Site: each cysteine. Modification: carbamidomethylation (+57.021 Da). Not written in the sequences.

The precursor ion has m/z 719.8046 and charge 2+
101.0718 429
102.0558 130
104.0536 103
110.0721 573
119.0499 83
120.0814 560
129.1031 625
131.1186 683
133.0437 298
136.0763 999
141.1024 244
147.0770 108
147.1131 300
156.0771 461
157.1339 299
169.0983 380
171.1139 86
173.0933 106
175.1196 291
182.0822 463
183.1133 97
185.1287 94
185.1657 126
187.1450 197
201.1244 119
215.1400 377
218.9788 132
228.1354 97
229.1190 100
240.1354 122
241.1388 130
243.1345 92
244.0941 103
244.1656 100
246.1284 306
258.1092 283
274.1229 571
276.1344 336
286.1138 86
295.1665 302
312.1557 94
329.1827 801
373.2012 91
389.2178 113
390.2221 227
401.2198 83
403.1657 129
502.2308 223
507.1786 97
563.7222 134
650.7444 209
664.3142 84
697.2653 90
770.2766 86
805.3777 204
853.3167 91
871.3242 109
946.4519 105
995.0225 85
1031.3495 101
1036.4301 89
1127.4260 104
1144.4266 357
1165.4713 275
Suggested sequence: LCENEEHMTLY (confidence 0.95)
Modifications: only the fixed ones
Intensity explained: 33%
Cleavages seen: 5 of 10
Neutral mass: 1437.595 Da
Cleavage: one end was not made by the enzyme
Order not shown by the fragments: L1-C2, N4-E6, H7-T9
Peak assignments:
101.0718 429 unknown
102.0558 130 E immonium
104.0536 103 M immonium
110.0721 573 H immonium
119.0499 83 unknown
120.0814 560 unknown
129.1031 625 unknown
131.1186 683 unknown
133.0437 298 C(cam) immonium
136.0763 999 Y immonium
141.1024 244 unknown
147.0770 108 unknown
147.1131 300 unknown
156.0771 461 unknown
157.1339 299 unknown
169.0983 380 unknown
171.1139 86 unknown
173.0933 106 unknown
175.1196 291 unknown
182.0822 463 y1
183.1133 97 unknown
185.1287 94 unknown
185.1657 126 unknown
187.1450 197 unknown
201.1244 119 unknown
215.1400 377 unknown
218.9788 132 unknown
228.1354 97 unknown
229.1190 100 unknown
240.1354 122 unknown
241.1388 130 unknown
243.1345 92 unknown
244.0941 103 unknown
244.1656 100 unknown
246.1284 306 a2
258.1092 283 unknown
274.1229 571 b2
276.1344 336 unknown
286.1138 86 unknown
295.1665 302 y2
312.1557 94 unknown
329.1827 801 unknown
373.2012 91 unknown
389.2178 113 unknown
390.2221 227 unknown
401.2198 83 unknown
403.1657 129 b3
502.2308 223 unknown
507.1786 97 unknown
563.7222 134 b9-H2O^2
650.7444 209 unknown
664.3142 84 y5
697.2653 90 unknown
770.2766 86 unknown
805.3777 204 unknown
853.3167 91 unknown
871.3242 109 unknown
946.4519 105 unknown
995.0225 85 unknown
1031.3495 101 unknown
1036.4301 89 y8
1127.4260 104 b9-NH3
1144.4266 357 b9
1165.4713 275 y9

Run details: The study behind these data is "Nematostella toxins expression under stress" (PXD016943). Source organism: Nematostella vectensis. Sample conditions: material: whole polyps (3 females pooled); strain: North Carolina population; treatment: control (20 °C, normal conditions). Digestion of the proteins employed trypsin. The instrument was Q Exactive, and the fragmentation method was HCD.